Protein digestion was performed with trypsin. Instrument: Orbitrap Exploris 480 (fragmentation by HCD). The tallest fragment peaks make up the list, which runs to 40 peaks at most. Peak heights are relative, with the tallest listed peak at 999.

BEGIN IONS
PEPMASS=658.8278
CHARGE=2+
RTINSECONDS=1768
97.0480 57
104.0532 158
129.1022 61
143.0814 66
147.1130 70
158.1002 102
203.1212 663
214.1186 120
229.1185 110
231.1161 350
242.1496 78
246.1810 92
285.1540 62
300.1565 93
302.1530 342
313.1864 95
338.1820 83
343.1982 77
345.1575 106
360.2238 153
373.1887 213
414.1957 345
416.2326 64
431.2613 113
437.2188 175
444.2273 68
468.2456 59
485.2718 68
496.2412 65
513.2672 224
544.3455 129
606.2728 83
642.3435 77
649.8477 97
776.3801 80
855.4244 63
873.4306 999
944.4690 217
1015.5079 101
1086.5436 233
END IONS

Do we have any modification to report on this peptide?
No, there is none to report.

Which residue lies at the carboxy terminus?
K, lysine.

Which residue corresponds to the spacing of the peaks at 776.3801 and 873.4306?
That is a gap of 97.0505, so it matches proline (P) (residue mass 97.0528).

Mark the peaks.
  104.05 imm M
  129.10 y1-H2O
  143.08 internal-AA
  147.11 y1
  203.12 a2
  214.12 internal-AAA
  231.12 b2
  242.15 internal-VAA
  302.15 b3
  313.19 internal-VAAA
  373.19 b4
  416.23 a5
  437.22 y8²⁺
  444.23 b5
  606.27 y5
  776.38 y7
  855.42 y8-H2O
  873.43 y8
  944.47 y9
  1015.51 y10
  1086.54 y11

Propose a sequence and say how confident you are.
1) MVAAAPGLSDEQK (near certain)

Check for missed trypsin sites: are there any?
Missed cleavages: none.